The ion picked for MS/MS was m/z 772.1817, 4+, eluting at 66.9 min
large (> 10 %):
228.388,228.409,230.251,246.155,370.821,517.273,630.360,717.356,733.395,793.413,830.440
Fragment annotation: y2 at 246.155; y5 at 517.273; y6 at 630.360; y7 at 793.413
Call: VLGPVGAPIGLHLIKDDELNQLYLAAEAR
Confidence in the match: 60%
Observed mass: 3084.698 Da

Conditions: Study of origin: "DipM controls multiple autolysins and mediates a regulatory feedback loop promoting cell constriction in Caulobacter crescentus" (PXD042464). The material is from Caulobacter vibrioides. The sample: strain: NA1000 derivative; material: cells; extract: anti-FLAG co-immunoprecipitation after formaldehyde crosslinking. The digesting enzyme was trypsin. Instrument used: Q Exactive Plus. Fragmentation used: HCD.